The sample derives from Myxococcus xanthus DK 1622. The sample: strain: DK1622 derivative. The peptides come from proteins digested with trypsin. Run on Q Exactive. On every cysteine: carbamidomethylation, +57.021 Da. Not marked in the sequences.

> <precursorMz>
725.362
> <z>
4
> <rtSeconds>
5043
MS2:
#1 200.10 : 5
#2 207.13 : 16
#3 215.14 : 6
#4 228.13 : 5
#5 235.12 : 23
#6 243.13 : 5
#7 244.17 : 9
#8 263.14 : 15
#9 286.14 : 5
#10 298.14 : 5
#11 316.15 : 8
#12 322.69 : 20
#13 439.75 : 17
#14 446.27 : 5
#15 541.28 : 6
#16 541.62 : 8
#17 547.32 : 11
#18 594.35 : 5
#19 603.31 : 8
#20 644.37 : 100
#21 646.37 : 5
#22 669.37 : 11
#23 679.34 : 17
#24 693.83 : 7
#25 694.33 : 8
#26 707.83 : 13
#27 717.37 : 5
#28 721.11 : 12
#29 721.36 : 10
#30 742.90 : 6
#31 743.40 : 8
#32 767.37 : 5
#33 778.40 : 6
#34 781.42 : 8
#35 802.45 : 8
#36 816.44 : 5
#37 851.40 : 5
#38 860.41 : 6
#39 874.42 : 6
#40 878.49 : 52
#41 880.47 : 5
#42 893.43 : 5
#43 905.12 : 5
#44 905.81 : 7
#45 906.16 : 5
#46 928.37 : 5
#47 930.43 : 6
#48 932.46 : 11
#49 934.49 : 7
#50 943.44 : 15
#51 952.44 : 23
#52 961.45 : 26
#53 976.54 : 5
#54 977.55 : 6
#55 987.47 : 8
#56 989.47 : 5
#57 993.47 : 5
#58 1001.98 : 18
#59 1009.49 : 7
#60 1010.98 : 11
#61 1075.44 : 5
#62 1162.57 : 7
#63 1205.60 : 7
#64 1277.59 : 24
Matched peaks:
y4	446.27
y5	547.32
y6	644.37
y6²⁺	322.69
y8	878.49
y8²⁺	439.75
y9	977.55
y13²⁺	669.37
y14²⁺	742.90
y15³⁺	541.28
y24³⁺	905.12
b8	932.46
b10	1162.57
b11	1277.59
b12²⁺	707.83
b15²⁺	860.41
b17²⁺	961.45
b18²⁺	1010.98
b15-H2O²⁺	851.40
b17-H2O²⁺	952.44
b18-H2O²⁺	1001.98
precursor-NH3⁴⁺	721.11
int(AQ)	200.10
int(PH-CO)	207.13
int(TI)	215.14
int(PH)	235.12
y15³⁺ 13C	541.62
precursor-NH3⁴⁺ 13C	721.36
y14²⁺ 13C	743.40
Sequence: NAAQYLRDVMDHFGTTTVPHPTGTIR
Match confidence: confident, 99%
Alternative assignments: none found
Modified residues: none
Monoisotopic mass: 2897.4243 Da
Bonds covered: 12 of 25
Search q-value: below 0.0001
Protein match: PrkA AAA domain-containing protein (MXAN_4046, Q1D548)
Organism: Myxococcus xanthus
Measured neutral mass: 2897.419 Da
Order not shown by the fragments: N1-A2, A3-D8, V9-M10, G14-T15, P19-H20, G23-R26